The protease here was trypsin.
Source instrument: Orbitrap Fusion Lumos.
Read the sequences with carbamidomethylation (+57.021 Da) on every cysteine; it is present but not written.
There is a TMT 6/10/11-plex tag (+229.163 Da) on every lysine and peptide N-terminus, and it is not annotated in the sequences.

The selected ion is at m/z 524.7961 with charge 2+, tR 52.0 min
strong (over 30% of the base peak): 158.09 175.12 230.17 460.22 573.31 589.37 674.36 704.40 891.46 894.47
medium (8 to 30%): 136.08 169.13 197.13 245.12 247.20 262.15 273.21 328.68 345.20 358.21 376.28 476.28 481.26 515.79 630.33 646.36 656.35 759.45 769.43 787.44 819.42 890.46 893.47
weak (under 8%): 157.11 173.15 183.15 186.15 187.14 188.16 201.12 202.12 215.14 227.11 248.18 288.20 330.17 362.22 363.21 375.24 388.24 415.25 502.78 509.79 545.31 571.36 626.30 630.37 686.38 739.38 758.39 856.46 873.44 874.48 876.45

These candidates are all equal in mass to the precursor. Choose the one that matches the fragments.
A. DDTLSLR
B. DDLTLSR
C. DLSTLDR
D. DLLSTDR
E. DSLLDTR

B fits best. How many b and y ions match? 9 for A, 12 for B, 7 for C, 6 for D and 5 for E.

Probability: 99%
Interpreted peaks: y1-18 (157.11) | y1-17 (158.09) | y1 (175.12) | internal-LT-28 (187.14) | internal-LT-18 (197.13) | internal-LS (201.12) | internal-LT (215.14) | tag ion (230.17) | y2-17 (245.12) | y2 (262.15) | internal-DLT (330.17) | b1 (345.20) | y3-17 (358.21) | y3 (375.24) | b2 (460.22) | y4 (476.28) | p-18(2+) (515.79) | a3 (545.31) | y5-18 (571.36) | b3 (573.31) | y5 (589.37) | a4 (646.36) | b4-18 (656.35) | b4 (674.36) | y6-18 (686.38) | y6 (704.40) | a5 (759.45) | b5-18 (769.43) | b5 (787.44) | b6-18 (856.46) | b6 (874.48)